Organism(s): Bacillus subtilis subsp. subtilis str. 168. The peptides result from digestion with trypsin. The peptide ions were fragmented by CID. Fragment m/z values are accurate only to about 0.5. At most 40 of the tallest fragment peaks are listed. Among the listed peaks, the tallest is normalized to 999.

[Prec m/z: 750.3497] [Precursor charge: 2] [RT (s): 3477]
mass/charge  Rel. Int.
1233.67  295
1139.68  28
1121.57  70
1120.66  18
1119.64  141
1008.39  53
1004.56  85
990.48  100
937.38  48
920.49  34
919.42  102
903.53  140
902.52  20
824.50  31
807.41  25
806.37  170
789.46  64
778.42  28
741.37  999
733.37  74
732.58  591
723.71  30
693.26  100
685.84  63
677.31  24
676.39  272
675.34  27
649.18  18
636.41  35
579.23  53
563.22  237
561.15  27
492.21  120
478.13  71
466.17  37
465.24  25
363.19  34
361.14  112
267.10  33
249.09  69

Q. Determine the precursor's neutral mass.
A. 1498.685 Da, which is the difference m/z − 1.00728 multiplied by 2.

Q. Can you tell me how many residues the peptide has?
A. 13 residues in total.

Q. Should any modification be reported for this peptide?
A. Negative.

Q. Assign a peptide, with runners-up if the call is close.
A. EHNDTNILAMGER
Match confidence: very strong

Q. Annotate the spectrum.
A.
y3	361.14
y4	492.21
y5	563.22
y6	676.39
y7	789.46
y8	903.53
y9	1004.56
y10	1119.64
y11	1233.67
y12(2+)	685.84
b2	267.10
b7	824.50
b8	937.38
b9	1008.39
b10	1139.68
b2-H2O	249.09
b3-H2O	363.19
b4-H2O	478.13
b5-H2O	579.23
b6-H2O	693.26
b7-H2O	806.37
b8-H2O	919.42
b9-H2O	990.48
b10-H2O	1121.57
precursor-H2O(2+)	741.37
y6 13C	677.31
y10 13C	1120.66

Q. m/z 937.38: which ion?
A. m/z 937.38 is labelled b8, which refers to the first 8 residues (EHNDTNIL), charge 1+.